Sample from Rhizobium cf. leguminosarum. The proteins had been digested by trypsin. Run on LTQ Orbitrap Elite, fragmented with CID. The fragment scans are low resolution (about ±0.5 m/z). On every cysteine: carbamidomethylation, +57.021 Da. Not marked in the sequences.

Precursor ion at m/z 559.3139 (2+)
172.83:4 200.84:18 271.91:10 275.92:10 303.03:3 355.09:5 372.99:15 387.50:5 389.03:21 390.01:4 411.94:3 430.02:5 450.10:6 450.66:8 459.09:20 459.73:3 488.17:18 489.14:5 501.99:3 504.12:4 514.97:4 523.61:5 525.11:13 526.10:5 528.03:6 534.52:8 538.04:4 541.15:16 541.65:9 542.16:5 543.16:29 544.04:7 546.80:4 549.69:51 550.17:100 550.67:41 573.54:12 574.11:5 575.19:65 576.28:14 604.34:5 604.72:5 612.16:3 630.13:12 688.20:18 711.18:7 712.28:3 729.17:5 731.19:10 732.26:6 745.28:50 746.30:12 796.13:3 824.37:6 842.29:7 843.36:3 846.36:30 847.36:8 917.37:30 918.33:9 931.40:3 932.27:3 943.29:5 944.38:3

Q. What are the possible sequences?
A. AEATGISVITR
Confidence in the match: 99%

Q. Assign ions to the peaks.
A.
172.83  a2
200.84  b2
271.91  b3
275.92  y2
355.09  b4-H2O
372.99  b4
389.03  y3
390.01  y3 iso1
411.94  b5-H2O
430.02  b5
459.09  y9++
488.17  y4
489.14  y4 iso1
523.61  y10++
525.11  b6-H2O
526.10  b6-H2O iso1
543.16  b6
544.04  b6 iso1
550.17  precursor-H2O++
575.19  y5
576.28  y5 iso1
612.16  b7-H2O
630.13  b7
688.20  y6
711.18  b8-H2O
712.28  b8-H2O iso1
729.17  b8
745.28  y7
746.30  y7 iso1
824.37  b9-H2O
842.29  b9
843.36  b9 iso1
846.36  y8
847.36  y8 iso1
917.37  y9
918.33  y9 iso1
943.29  b10
944.38  b10 iso1

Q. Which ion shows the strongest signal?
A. The ion observed at m/z 550.17 is precursor-H2O++. It represents the whole peptide after loss of water.

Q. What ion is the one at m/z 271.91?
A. The peak at m/z 271.91 belongs to b3, i.e. the first 3 residues (AEA), charge 1+.

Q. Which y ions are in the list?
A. y2, y3, y4, y5, y6, y7, y8, y9 and y10.

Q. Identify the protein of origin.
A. Alcohol dehydrogenase zinc-binding domain protein (CUJ84_Chr001036, A0A2K9YZM8, Rhizobium leguminosarum), residues 360 to 370; it is shared, with other genes numbering 20.